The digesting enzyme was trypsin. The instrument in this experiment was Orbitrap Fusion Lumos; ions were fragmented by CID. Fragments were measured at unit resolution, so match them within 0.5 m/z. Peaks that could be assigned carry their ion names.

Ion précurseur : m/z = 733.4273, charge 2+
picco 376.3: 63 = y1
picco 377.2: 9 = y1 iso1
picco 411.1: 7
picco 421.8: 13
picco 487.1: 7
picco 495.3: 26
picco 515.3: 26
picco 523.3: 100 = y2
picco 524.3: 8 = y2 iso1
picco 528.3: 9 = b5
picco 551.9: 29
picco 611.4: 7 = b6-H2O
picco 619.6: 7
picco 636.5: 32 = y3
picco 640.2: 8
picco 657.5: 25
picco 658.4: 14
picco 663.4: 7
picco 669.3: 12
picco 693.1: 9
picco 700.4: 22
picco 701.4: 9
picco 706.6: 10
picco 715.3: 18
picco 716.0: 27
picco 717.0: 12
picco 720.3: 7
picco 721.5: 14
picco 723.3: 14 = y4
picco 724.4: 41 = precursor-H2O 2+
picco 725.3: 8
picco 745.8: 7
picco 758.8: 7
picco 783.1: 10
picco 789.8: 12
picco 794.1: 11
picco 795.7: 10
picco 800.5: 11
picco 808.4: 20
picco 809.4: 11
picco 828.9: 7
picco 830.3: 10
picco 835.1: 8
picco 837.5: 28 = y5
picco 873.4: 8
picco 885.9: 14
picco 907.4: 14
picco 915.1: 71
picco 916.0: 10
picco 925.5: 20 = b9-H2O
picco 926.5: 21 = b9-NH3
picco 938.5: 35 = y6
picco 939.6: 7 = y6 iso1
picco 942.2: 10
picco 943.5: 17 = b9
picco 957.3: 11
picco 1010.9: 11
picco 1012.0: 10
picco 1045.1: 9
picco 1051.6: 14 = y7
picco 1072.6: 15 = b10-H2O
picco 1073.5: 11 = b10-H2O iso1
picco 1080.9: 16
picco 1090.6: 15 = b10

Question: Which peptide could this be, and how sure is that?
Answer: VSVELTNSLFK[TMT6plex] (confident)

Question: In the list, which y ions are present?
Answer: y1, y2, y3, y4, y5, y6 and y7.

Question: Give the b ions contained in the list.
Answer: b5, b9 and b10.

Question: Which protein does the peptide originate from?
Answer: Junction plakoglobin (JUP, P14923), residues 664 to 674.

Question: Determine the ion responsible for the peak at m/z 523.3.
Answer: The peak at m/z 523.3 is y2: the last 2 residues (FK), charge 1+.